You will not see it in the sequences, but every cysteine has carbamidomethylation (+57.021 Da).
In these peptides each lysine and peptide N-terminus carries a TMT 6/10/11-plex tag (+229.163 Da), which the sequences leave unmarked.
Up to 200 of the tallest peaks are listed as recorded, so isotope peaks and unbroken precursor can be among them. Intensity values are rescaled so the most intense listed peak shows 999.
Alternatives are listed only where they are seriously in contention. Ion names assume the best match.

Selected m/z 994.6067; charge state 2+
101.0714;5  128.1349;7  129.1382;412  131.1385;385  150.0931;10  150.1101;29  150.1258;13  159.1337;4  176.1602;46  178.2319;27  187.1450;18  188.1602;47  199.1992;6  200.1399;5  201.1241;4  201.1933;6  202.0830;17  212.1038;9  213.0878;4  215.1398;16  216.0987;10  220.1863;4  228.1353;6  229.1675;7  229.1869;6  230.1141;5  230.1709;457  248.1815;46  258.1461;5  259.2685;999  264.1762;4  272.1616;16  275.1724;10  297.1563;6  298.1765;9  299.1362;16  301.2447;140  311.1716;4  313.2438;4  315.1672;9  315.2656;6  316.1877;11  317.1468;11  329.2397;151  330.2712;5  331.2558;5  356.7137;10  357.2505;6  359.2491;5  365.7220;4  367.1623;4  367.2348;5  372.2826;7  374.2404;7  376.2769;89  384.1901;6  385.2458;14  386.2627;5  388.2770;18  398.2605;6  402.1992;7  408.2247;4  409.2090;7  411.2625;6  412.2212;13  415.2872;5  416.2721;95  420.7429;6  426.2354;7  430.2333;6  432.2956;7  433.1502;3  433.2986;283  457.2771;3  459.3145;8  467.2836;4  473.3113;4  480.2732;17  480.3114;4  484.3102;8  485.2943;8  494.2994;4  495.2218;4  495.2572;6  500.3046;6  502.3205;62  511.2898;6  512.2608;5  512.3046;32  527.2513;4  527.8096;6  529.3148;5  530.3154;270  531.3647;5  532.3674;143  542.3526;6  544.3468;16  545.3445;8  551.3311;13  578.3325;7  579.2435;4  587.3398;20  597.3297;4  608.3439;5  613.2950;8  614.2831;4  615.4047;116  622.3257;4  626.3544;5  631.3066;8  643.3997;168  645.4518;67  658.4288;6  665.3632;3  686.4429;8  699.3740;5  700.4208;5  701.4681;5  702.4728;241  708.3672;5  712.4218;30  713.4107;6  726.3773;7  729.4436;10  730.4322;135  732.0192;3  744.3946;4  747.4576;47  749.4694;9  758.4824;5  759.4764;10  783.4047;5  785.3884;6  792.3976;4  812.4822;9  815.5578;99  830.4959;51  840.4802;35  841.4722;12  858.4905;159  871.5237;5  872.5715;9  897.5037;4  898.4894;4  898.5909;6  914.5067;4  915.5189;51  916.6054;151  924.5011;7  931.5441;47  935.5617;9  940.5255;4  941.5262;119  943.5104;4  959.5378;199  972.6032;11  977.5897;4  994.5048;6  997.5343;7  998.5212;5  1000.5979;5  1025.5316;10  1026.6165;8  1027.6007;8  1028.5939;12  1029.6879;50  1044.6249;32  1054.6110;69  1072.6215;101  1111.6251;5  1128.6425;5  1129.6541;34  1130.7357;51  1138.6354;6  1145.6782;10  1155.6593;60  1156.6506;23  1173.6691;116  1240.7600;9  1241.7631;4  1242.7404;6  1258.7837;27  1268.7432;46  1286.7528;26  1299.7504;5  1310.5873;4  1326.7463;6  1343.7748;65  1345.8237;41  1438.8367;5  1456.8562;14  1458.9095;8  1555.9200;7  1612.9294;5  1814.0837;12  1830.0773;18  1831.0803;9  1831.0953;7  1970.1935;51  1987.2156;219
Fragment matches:
y(1) +K: 376.28
y(2) +G: 433.30
y(3) +V: 532.37
y(4) +L: 645.45
y(5) +G: 702.47
y(6) +I: 815.56
y(7) +T: 916.61
y(8) +I: 1029.69
y(9) +T: 1130.74
y(11) +SQ: 1345.82
y(12) +L: 1458.91
y(14)++ +SN: 830.50
b(1) +V: 329.24
b(2) +S: 416.27
b(3) +N: 530.32
b(4) +L: 643.40
b(5) +S: 730.43
b(6) +Q: 858.49
b(7) +T: 959.54
b(8) +I: 1072.62
b(9) +T: 1173.67
b(10) +I: 1286.75
b(11) +G: 1343.77
b(12) +L: 1456.86
b(13) +V: 1555.92
y(1)-NH3: 359.25
y(2)-H2O: 415.29
y(7)-H2O: 898.59
b(2)-H2O: 398.26
b(3)-H2O: 512.30
b(5)-H2O: 712.42
b(5)-NH3: 713.41
b(6)-H2O: 840.48
b(7)-H2O: 941.53
b(8)-H2O: 1054.61
b(9)-H2O: 1155.66
b(10)-H2O: 1268.74
b(11)-NH3: 1326.75
a(1): 301.24
a(2): 388.28
a(3): 502.32
a(4): 615.40
a(7): 931.54
a(8): 1044.62
a(9): 1145.68
internal-TI-CO: 187.15
internal-NL-CO: 200.14
internal-LS: 201.12
internal-SN: 202.08
internal-QT-H2O: 212.10
internal-TI: 215.14
internal-SQ: 216.10
internal-NL: 228.14
internal-QT: 230.11
internal-TIG: 272.16
internal-SNL-H2O: 297.16
internal-TIT-H2O: 298.18
internal-SQT-H2O: 299.14
internal-SNL: 315.17
internal-TIT: 316.19
internal-SQT: 317.15
internal-ITIG: 385.25
internal-SNLS: 402.20
internal-LSQT: 430.23
Q immonium: 101.07
tag ion: 230.17
tag reporter: 128.13
tag reporter: 129.14
tag reporter: 131.14
Potential peptides:
1. VSNLSQTITIGLVGK - 0.99
Error: -4.8 ppm; Share of listed intensity explained: 68%; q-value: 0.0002; Protein: CTP synthase (pyrG, P13242); Protein positions: 284-298; Protein's organism: Bacillus subtilis; Observed mass: 1987.199 Da

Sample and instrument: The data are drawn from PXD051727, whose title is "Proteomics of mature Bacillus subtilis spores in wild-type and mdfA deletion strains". Sampled organism(s): Bacillus subtilis PY79. Experimental condition: strain: PY79; material: mature spores; extract: high pH reversed-phase peptide fraction; fraction: 8. The digesting enzyme was trypsin. Spectra were acquired on Orbitrap Fusion.